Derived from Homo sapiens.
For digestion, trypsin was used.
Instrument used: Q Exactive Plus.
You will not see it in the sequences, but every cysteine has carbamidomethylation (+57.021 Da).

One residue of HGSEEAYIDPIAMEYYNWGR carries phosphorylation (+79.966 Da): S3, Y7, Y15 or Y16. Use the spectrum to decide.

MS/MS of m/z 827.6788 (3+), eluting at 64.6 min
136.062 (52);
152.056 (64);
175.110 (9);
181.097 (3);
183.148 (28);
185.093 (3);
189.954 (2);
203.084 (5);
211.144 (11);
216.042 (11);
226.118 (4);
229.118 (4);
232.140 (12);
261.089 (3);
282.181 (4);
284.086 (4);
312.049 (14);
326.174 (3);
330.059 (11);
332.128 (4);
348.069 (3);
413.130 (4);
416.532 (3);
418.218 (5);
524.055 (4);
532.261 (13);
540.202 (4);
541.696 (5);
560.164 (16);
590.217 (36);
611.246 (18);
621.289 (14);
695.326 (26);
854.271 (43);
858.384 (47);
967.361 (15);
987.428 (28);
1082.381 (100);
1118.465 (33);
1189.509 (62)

Site: Y7. Peptide: HGSEEAY[Phospho]IDPIAMEYYNWGR. With the modification on Y7 there is a fit to b5 at 540.202 and b6 at 611.246; with it on S3 there is not. What is seen for y6 at 858.384, b9 at 1082.381 and y9 at 1189.509 fits Y7 and does not fit Y15. Judged by y6 at 858.384, b9 at 1082.381 and y9 at 1189.509, the fit is to Y7 and not to Y16.

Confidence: 99%
Fragment annotation: 232.140 -> y2 +GR | 418.218 -> y3 +W | 532.261 -> y4 +N | 695.326 -> y5 +Y | 858.384 -> y6 +Y | 987.428 -> y7 +E | 1118.465 -> y8 +M | 1189.509 -> y9 +A | 540.202 -> b5 | 611.246 -> b6 +A | 854.271 -> b7 +Y[Phospho] | 967.361 -> b8 +I | 1082.381 -> b9 +D | 541.696 -> b9(2+) | 590.217 -> b10(2+) +P | 183.148 -> internal-PI-28 | 203.084 -> internal-AM | 211.144 -> internal-PI | 229.118 -> internal-ID | 261.089 -> internal-ME | 282.181 -> internal-PIA | 332.128 -> internal-AME | 216.042 -> imm(Y(ph))